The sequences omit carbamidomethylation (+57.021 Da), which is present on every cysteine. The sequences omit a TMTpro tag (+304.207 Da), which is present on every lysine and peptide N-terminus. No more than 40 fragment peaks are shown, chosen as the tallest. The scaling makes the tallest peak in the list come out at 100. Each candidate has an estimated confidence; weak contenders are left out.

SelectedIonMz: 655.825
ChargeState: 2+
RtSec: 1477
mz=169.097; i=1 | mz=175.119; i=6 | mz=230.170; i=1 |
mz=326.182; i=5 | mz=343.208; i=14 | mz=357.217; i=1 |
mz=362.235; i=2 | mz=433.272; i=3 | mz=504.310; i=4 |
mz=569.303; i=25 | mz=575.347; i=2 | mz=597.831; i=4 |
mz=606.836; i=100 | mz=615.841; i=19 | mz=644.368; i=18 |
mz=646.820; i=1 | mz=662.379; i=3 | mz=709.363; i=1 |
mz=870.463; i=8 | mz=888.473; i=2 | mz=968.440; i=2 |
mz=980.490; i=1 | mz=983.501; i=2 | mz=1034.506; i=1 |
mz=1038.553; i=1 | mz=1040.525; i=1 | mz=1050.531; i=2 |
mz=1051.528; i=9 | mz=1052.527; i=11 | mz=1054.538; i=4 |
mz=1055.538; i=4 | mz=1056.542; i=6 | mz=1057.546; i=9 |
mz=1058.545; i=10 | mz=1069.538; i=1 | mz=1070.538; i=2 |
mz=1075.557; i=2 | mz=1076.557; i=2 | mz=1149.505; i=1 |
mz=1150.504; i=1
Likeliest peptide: GAAAS[Phospho]PEPAR (confidence 0.99)
Formula: C46[13C]7H89N14[15N]2O20P; Theoretical neutral mass: 1309.6352 Da; Share of listed intensity explained: 66%; Bond coverage: 7 of 9; Protein: Matrix-remodeling-associated protein 7 (MXRA7, P84157); Location: 30-39; Protein's organism: Homo sapiens; Stretches of unproven order: P6-E7, P8-A9
Labelled peaks: 169.097 int(PA); 175.119 y1; 326.182 y3-NH3; 343.208 y3; 362.235 b1; 433.272 b2; 504.310 b3; 569.303 y5; 575.347 b4; 606.836 precursor-H3PO4^2+; 644.368 b5-H3PO4; 646.820 precursor-H2O^2+; 709.363 y7-H3PO4; 870.463 b7-H3PO4; 968.440 b7; 1038.553 b9-H3PO4

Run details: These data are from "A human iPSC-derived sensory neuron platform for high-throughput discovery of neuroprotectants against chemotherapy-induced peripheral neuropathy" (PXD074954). The sample was prepared from Homo sapiens. The study builds a human iPSC-derived sensory neuron model of paclitaxel-induced axon degeneration and screens kinase inhibitors for neuroprotection, identifying STE20 kinases (MAP4K4, MINK1, TNIK) as targets. This dataset holds the 24 high-pH reversed-phase fractions of one TMTpro 18plex phosphoproteome multiplex, in which the compared conditions are mixed within each run. Conditions of this sample: run type: fraction series; extract: Fe-NTA phosphopeptide enrichment; fraction: 7. The peptides come from proteins digested with trypsin. Run on Orbitrap Ascend, fragmented with HCD.